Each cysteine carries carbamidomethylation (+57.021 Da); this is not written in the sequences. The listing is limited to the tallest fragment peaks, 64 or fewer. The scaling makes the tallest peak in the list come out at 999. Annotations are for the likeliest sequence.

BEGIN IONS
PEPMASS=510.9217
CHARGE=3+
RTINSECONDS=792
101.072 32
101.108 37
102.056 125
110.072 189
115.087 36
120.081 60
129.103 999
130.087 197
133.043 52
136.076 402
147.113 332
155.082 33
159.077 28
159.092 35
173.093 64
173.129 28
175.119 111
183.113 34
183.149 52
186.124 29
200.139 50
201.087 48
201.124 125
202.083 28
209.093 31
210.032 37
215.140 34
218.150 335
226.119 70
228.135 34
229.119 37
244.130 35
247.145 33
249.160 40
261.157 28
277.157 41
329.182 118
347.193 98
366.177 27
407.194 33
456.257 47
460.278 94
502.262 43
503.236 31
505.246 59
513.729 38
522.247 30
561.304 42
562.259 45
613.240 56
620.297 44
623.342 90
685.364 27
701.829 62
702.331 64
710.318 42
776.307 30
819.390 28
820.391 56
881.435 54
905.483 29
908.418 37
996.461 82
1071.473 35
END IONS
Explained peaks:
101.108 a1
102.056 imm E
129.103 y1-18
130.087 y1-17
136.076 imm Y
147.113 y1
173.093 int. EA-28
200.139 y2-18
201.087 int. EA
201.124 y2-17
202.083 int. SN
218.150 y2
244.130 int. DK
249.160 int. YI-28
277.157 int. YI
329.182 y3-18
347.193 y3
407.194 b3
460.278 y4
505.246 prec-17^3
620.297 y11^2
623.342 y5
701.829 y12^2
702.331 y12^2 13C
881.435 y8
908.418 b8
996.461 y9
1071.473 b9
Suggested sequence: KYDKDGSNYIEAK (0.99)
Modified residues: none | Elemental formula: C67H103N17O24 | Error: +4.6 ppm | Intensity explained: 70% | Cleavages seen: 10 of 12 | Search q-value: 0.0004 | Protein: Calretinin-like isoform X1 (LOC116306418, A0A6P8IY05) | Position in protein: 65-77

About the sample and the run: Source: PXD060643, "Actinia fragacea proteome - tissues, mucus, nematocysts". The biological material was derived from Actinia fragacea. Recorded for this sample: extract: SDT buffer protein extract, trypsin digest. Digestion enzyme: trypsin. The mass spectrometer used was Q Exactive HF, with HCD as the fragmentation method.